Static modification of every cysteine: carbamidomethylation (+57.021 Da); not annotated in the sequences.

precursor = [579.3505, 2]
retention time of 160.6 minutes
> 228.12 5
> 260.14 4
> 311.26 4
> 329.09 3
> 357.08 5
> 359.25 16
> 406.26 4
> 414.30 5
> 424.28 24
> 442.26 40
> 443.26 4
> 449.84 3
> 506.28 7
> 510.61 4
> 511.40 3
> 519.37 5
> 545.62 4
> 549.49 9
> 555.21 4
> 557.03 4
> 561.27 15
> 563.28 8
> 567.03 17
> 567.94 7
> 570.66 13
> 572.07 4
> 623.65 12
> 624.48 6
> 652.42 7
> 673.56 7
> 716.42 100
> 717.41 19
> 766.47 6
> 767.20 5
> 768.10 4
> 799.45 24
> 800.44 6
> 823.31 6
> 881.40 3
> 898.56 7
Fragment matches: y2 (260.14) | y3 (359.25) | y4 (506.28) | y6 (716.42) | b2 (228.12) | b3 (329.09) | b4 (442.26) | b6 (652.42) | b7 (799.45) | b8 (898.56) | b3-H2O (311.26) | b4-H2O (424.28) | a4 (414.30) | p-H2O 2+ (570.66) | b4 iso1 (443.26) | y6 iso1 (717.41) | b7 iso1 (800.44)
Sequence: LNTIPLFVQL
Confidence: near certain, 99%
PTMs: none; Calculated monoisotopic mass: 1156.6856 Da; Peptide ends: one end was not made by the enzyme; Order not shown by the fragments: L1-N2, P5-L6, Q9-L10

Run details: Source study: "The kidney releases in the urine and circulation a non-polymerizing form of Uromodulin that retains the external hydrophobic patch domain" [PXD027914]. The sample comes from Homo sapiens. Experimental condition: method: Orbitrap Fusion Lumos, trypsin digest, CID. The enzyme used for digestion was trypsin. Fragmentation | CID. MS2 resolution: low (0.5 m/z tolerance).